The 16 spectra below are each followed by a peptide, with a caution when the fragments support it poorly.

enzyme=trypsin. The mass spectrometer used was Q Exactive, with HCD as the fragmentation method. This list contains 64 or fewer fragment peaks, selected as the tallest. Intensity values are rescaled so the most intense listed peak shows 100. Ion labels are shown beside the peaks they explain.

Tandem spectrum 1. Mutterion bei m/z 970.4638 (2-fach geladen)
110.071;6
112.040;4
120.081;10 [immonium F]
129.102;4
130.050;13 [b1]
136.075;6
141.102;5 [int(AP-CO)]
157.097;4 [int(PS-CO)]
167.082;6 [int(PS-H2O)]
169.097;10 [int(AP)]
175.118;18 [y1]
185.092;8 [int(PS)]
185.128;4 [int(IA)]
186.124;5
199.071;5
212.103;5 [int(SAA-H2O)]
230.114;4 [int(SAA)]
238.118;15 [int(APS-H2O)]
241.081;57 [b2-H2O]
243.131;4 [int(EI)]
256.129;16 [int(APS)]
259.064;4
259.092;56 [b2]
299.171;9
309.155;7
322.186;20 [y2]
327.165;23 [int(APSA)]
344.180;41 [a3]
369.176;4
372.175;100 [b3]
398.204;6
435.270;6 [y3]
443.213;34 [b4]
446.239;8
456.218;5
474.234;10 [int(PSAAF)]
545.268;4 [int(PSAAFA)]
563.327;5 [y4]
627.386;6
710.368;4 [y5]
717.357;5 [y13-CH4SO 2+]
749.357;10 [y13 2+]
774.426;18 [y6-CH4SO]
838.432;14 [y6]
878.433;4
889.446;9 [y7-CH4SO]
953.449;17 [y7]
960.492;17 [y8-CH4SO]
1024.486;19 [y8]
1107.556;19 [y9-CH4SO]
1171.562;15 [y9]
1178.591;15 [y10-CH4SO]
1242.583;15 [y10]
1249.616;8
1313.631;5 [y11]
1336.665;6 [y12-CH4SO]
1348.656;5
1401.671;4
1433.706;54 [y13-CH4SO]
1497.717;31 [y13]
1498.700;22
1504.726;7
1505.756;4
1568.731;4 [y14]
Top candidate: [+42.0106]-SEIAPSAAFADQM[+15.9949]QIFR
Confidence in the match: 0.99
Calculated monoisotopic mass: 1938.9146 Da
Error: -0.8 ppm

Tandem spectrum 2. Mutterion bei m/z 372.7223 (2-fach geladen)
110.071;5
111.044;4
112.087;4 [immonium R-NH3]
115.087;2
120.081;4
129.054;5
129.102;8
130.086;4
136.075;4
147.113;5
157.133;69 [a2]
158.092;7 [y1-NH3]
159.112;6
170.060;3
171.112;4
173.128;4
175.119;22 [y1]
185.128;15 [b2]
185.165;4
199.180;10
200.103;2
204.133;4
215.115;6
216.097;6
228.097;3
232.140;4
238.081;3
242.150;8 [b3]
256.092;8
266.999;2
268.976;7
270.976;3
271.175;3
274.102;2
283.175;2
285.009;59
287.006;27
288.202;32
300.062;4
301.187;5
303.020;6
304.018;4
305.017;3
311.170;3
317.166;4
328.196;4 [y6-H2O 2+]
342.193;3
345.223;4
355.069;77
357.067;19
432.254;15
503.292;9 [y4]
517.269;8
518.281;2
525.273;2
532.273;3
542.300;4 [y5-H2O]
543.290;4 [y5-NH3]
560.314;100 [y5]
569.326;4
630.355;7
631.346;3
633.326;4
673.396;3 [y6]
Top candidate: AIGQLSR
Confidence in the match: 0.35
Other possibilities: ALGGWLK (0.15)

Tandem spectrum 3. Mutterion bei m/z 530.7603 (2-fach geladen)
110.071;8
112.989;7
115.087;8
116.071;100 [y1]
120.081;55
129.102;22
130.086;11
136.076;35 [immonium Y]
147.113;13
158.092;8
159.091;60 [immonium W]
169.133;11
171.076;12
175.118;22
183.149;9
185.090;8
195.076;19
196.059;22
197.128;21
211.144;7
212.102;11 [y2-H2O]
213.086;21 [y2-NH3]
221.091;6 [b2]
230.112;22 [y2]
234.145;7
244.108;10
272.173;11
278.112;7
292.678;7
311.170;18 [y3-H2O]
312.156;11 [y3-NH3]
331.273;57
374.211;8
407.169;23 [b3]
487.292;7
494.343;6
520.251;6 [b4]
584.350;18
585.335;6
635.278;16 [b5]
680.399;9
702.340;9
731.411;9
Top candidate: YGWLDPVNP
Confidence in the match: 0.90
Calculated monoisotopic mass: 1059.5025 Da
Error: +3.3 ppm

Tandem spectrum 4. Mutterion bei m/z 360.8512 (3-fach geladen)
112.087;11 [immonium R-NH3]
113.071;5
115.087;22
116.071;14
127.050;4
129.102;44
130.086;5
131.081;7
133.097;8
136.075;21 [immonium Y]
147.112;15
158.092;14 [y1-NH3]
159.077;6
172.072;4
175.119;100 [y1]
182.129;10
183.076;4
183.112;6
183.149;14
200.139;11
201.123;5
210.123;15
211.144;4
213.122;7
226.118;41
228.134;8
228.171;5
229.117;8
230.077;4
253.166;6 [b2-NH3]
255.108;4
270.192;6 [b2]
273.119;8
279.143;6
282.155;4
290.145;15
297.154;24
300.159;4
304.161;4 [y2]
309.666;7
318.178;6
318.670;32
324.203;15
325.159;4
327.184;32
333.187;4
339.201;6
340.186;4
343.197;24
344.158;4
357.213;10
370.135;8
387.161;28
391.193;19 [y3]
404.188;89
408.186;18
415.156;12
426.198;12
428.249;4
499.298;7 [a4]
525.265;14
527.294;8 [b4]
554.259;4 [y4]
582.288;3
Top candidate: LRQEYSER
Confidence in the match: 0.75

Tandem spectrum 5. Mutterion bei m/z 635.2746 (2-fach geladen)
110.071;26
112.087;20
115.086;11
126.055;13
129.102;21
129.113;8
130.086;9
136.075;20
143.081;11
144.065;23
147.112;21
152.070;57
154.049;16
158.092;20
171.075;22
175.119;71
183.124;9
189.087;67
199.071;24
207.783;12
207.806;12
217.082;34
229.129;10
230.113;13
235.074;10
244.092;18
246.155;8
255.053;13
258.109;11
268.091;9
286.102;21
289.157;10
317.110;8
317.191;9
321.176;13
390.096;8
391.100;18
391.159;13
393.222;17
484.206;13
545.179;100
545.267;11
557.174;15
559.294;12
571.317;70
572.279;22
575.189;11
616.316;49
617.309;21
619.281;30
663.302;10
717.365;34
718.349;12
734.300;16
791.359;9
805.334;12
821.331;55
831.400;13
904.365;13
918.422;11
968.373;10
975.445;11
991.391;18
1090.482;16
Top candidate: unassigned

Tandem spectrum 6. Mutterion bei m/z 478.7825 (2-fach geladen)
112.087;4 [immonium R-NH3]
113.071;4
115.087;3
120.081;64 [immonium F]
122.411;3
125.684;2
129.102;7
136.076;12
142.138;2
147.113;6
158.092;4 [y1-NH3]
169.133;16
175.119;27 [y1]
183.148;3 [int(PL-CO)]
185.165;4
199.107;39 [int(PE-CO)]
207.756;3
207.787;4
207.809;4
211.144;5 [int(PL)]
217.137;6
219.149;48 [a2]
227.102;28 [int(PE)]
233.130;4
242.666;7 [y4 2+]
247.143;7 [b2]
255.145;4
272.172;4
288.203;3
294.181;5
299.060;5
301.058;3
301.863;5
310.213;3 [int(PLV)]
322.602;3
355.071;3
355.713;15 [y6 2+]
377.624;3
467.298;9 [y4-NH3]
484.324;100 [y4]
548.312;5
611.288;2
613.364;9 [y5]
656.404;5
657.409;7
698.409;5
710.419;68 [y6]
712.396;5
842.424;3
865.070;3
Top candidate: VFPEPLVR
Confidence in the match: 0.60

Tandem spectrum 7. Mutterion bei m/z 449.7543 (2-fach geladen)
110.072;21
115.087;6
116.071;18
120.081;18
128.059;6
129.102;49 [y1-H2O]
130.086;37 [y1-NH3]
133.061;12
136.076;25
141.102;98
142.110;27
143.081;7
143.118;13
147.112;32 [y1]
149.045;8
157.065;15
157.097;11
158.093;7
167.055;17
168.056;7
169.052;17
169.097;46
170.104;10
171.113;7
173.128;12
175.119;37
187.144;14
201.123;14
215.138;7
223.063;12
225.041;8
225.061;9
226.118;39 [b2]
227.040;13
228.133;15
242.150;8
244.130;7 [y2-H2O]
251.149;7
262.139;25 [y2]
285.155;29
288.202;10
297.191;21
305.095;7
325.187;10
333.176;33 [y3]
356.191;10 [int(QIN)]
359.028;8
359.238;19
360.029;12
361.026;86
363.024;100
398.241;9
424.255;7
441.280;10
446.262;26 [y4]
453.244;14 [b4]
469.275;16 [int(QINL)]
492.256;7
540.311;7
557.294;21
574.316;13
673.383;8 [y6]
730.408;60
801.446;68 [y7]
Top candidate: PQINLADK
Confidence in the match: 0.90
Calculated monoisotopic mass: 897.4920 Da
Error: +2.3 ppm

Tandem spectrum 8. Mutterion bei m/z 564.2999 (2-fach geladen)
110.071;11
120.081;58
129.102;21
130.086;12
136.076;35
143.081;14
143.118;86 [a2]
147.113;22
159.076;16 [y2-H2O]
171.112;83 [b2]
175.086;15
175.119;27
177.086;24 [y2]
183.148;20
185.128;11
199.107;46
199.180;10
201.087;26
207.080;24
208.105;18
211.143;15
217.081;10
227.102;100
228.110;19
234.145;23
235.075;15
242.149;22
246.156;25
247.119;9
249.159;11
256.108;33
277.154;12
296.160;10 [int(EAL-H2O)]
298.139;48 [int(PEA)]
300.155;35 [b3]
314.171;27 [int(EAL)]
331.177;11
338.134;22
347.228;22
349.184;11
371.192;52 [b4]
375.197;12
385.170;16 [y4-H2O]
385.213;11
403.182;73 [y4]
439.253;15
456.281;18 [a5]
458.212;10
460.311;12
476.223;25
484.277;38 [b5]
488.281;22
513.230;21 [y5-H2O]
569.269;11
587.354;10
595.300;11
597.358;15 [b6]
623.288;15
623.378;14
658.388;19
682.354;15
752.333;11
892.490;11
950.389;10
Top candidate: AVEALLQPEAS
Confidence in the match: 0.95
Calculated monoisotopic mass: 1126.5870 Da
Error: -1.6 ppm

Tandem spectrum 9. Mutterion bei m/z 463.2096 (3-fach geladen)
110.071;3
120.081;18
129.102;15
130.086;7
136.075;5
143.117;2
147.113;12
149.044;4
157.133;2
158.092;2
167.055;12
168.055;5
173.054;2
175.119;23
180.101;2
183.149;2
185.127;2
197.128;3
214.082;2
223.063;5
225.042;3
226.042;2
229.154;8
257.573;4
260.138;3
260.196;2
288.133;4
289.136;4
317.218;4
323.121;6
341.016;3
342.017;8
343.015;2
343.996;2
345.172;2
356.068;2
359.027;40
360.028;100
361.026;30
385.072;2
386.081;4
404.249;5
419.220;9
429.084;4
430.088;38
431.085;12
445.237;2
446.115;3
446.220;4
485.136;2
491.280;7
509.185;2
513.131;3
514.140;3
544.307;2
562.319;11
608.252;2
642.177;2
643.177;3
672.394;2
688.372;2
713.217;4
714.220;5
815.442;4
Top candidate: none found

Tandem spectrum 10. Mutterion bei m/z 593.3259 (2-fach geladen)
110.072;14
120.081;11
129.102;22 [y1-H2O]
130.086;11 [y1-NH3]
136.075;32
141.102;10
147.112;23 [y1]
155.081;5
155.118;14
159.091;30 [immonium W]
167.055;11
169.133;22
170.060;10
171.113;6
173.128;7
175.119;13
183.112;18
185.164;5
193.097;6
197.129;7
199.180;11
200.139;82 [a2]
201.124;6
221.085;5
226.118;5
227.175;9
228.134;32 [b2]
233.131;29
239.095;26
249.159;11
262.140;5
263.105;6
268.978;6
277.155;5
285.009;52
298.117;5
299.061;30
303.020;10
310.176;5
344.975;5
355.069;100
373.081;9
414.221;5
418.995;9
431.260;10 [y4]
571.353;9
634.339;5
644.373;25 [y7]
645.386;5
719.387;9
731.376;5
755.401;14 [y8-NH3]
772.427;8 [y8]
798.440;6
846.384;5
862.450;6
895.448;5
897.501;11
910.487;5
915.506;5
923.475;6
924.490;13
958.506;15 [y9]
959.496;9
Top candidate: NIWQGGVGNLK
Confidence in the match: 0.90
Calculated monoisotopic mass: 1184.6302 Da
Error: +5.9 ppm

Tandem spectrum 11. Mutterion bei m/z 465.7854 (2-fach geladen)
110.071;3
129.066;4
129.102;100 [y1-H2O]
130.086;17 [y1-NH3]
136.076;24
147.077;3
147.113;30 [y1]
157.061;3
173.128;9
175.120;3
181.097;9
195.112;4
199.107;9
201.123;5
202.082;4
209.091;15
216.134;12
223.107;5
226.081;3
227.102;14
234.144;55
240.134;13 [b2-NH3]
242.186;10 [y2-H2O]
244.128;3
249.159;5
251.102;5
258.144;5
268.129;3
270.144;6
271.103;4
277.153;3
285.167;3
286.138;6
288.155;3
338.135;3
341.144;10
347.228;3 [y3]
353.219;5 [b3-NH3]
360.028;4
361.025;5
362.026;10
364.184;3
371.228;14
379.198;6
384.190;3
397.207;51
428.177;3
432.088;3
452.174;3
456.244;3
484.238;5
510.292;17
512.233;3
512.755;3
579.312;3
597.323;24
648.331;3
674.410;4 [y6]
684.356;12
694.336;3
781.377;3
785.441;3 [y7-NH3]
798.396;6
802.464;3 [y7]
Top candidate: KQIVDSLK
Confidence in the match: 0.70

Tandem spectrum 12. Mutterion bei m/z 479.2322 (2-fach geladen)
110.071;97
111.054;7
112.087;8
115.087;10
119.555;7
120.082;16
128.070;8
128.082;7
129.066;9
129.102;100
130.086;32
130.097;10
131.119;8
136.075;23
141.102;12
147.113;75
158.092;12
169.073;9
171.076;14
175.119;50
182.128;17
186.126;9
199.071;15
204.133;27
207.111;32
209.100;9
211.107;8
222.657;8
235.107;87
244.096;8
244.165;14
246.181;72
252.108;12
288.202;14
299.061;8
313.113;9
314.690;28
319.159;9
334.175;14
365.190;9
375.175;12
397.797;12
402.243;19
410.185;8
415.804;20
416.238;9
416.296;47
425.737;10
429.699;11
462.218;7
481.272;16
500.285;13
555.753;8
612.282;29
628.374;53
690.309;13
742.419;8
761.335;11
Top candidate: not identified

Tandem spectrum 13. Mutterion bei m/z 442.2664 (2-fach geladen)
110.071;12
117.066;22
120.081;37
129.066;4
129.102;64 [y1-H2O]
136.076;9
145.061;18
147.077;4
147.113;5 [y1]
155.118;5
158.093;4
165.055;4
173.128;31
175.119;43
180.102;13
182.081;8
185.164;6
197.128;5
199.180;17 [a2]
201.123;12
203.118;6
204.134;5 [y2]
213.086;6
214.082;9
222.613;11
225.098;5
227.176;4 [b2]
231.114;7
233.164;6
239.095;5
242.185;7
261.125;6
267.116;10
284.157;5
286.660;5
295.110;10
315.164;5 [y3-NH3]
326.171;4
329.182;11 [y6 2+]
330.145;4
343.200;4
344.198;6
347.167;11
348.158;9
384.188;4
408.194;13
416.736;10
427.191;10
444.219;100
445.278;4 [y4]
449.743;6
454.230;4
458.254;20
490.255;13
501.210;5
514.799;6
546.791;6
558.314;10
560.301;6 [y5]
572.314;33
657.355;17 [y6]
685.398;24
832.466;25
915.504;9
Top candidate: ILPDLQGK
Confidence in the match: 0.75

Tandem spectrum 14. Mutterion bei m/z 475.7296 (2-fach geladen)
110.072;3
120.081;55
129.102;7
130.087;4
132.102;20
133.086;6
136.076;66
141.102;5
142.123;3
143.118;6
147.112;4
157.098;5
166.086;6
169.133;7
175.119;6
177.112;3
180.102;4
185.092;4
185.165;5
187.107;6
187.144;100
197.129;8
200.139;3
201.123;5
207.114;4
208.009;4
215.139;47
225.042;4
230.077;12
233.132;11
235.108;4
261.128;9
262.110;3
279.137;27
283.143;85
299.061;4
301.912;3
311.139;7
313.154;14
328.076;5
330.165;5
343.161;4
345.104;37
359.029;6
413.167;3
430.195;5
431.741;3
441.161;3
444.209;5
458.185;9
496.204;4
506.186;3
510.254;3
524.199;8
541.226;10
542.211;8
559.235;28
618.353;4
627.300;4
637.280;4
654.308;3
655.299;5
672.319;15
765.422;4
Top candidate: unknown

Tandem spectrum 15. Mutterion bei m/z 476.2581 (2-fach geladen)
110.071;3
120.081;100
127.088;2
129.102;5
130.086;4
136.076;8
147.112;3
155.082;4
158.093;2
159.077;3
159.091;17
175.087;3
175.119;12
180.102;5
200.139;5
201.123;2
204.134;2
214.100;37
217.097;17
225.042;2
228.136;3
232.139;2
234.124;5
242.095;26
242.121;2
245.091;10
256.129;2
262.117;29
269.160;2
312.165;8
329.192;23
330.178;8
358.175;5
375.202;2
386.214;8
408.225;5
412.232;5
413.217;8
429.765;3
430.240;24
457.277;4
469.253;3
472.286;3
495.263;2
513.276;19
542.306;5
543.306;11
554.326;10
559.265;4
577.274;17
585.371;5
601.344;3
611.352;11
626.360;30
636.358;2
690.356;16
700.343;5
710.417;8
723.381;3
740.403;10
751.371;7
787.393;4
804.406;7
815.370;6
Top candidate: not identified

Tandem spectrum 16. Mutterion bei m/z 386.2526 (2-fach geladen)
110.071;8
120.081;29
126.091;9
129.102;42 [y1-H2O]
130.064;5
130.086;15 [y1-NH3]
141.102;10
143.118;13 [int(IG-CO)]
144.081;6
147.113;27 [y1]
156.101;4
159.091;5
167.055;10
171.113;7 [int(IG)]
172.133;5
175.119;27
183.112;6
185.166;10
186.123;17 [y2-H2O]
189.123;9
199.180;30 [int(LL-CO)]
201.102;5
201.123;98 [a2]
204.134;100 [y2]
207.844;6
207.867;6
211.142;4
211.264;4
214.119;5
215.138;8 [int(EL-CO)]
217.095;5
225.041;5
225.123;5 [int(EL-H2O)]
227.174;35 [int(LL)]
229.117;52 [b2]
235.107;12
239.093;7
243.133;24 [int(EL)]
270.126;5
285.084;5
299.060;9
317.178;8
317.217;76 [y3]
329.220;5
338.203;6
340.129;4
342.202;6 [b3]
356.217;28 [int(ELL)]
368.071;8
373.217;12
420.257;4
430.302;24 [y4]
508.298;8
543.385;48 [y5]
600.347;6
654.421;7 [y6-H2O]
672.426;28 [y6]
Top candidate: VELLIGK
Confidence in the match: 0.90
Calculated monoisotopic mass: 770.4902 Da
Error: +0.6 ppm